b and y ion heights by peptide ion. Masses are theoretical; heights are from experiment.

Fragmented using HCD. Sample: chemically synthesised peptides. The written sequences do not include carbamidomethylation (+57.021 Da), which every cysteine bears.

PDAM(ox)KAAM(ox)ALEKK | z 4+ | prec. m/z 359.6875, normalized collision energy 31
```text
138.108=60 = y2++
147.113=600 = y1
202.629=20 = y3++
213.087=520 = b2
259.171=100 = y4++
275.208=730 = y2
280.131=40 = b5++
284.124=530 = b3
293.165=50 = y8+++
294.689=100 = y5++
315.649=170 = b6++
351.168=1000 = b7++
368.207=140 = y6++
384.875=10 = y10+++
403.726=290 = y7++
404.250=660 = y3
408.554=50 = y11+++
424.686=120 = b8++
431.159=200 = b4
439.244=230 = y8++
446.897=20 = y12+++
460.204=110 = b9++
503.292=130 = y9++
517.334=430 = y4
559.254=80 = b5
576.809=100 = y10++
588.372=530 = y5
630.292=60 = b6
701.329=30 = b7
735.407=90 = y6
806.444=60 = y7
877.481=80 = y8
```

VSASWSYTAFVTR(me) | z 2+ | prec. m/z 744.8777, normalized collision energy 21
```text
187.108=80 = b2
189.135=50 = y1
258.145=60 = b3
290.182=140 = y2
345.177=210 = b4
389.251=140 = y3
531.256=250 = b5
536.319=240 = y4
572.793=70 = y9++
607.356=250 = y5
616.309=70 = y10++
618.288=80 = b6
651.828=200 = y11++
695.344=120 = y12++
708.404=490 = y6
781.352=70 = b7
871.467=510 = y7
882.399=40 = b8
953.436=40 = b9
958.499=1000 = y8
1100.505=40 = b10
1144.579=390 = y9
1199.573=40 = b11
1231.611=210 = y10
1300.621=10 = b12
1302.648=60 = y11
1389.680=20 = y12
```

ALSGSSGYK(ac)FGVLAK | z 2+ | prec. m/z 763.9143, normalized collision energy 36
```text
147.113=520 = y1
185.128=1000 = b2
218.150=640 = y2
272.160=170 = b3
331.234=620 = y3
430.302=210 = y4
484.284=50 = y8++
487.324=800 = y5
634.392=990 = y6
804.498=630 = y7
967.561=260 = y8
1024.583=540 = y9
1111.615=340 = y10
1198.647=220 = y11
1255.668=260 = y12
1342.700=290 = y13
```

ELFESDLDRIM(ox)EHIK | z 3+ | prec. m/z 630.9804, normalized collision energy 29
```text
147.113=50 = y1
243.134=170 = b2
260.197=70 = y2
397.256=30 = y3
471.763=40 = y7++
526.298=10 = y4
529.277=70 = y8++
585.819=150 = y9++
643.332=190 = y10++
686.848=980 = y11++
751.369=760 = y12++
824.904=1000 = y13++
881.446=30 = y14++
```

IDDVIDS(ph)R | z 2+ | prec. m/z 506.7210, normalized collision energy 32
```text
175.119=290 = y1
229.118=660 = b2
342.117=110 = y2
344.145=1000 = b3
443.214=120 = b4
457.144=90 = y3
570.228=360 = y4
669.297=210 = y5
784.324=460 = y6
899.351=560 = y7
```

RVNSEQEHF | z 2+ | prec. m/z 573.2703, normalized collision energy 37
```text
166.086=20 = y1
256.177=20 = b2
293.651=20 = b5++
303.145=360 = y2
370.220=40 = b3
422.201=10 = b7++
432.188=30 = y3
457.252=60 = b4
490.731=200 = b8++
586.294=360 = b5
714.353=380 = b6
843.396=1000 = b7
890.364=10 = y7
980.454=30 = b8
```

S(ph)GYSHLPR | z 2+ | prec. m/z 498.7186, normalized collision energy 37
```text
175.119=400 = y1
225.027=10 = b2
261.661=320 = y4++
272.172=820 = y2
305.177=310 = y5++
385.256=630 = y3
386.709=60 = y6++
388.090=30 = b3
415.219=40 = y7++
522.315=530 = y4
609.347=1000 = y5
772.410=70 = y6
829.432=40 = y7
```